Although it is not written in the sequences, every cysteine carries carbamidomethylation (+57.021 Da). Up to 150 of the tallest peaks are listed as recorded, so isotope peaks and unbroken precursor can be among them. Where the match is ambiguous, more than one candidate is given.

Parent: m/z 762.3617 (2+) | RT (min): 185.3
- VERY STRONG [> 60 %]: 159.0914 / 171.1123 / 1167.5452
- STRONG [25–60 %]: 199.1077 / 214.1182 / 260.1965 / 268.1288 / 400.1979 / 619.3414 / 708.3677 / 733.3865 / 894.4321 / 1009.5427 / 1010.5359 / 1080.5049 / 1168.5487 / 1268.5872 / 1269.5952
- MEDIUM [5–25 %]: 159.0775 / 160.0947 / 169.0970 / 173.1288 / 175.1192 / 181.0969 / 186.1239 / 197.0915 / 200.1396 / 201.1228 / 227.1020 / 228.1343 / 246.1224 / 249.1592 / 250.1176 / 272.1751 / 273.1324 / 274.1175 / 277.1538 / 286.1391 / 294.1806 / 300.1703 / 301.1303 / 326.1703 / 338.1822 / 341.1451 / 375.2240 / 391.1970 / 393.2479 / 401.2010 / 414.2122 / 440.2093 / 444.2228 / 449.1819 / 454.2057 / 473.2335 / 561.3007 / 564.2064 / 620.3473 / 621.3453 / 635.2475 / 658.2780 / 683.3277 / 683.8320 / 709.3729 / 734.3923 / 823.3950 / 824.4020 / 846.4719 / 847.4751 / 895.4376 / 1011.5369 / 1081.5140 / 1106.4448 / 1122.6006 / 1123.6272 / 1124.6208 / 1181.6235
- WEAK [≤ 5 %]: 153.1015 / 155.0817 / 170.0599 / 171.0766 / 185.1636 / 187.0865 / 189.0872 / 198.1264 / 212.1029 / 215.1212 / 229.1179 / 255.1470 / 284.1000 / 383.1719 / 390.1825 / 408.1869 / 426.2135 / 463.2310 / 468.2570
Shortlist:
#1 SAPTSWADFWDIK (confidence 99%)
Formula: C72H98N16O21
Theoretical neutral mass: 1522.7092 Da
Error: -0.3 ppm
Backbone bonds with an ion: 10 of 12
Measured neutral mass: 1522.709 Da
Order taken from the database: S1-A2, I12-K13
Labelled peaks:
159.0914 → imm. W
1167.5452 → y9
894.4321 → y7
260.1965 → y2
1168.5487 → y9 iso1
1268.5872 → y10
268.1288 → int(PTS-18)
708.3677 → y5
1080.5049 → y8
1269.5952 → y10 iso1
683.3277 → y11(2+)
561.3007 → y4
823.3950 → y6
1081.5140 → y8 iso1
895.4376 → y7 iso1
375.2240 → y3
683.8320 → y11(2+) iso1
160.0947 → imm. W iso1
449.1819 → int(DFW)
709.3729 → y5 iso1
228.1343 → a3
159.0775 → b2
824.4020 → y6 iso1
286.1391 → int(PTS)
658.2780 → int(PTSWAD)
564.2064 → int(DFWD)
Further peaks fit a co-eluting peptide: VNWLYINPEVFK, charge 2, m/z 761.41; its peaks: b2 214.1182, y2 294.1806, y3 393.2479, b3 400.1979, y5 619.3414, y6 733.3865, y7 846.4719

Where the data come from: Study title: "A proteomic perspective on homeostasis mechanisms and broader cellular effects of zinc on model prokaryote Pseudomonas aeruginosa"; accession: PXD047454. The sample was taken from Pseudomonas aeruginosa PAO1. Sample details: material: cells; medium: M9 minimal medium; time: 16 h (mid-log phase). Proteolytic enzyme: trypsin. These spectra were measured on Q Exactive.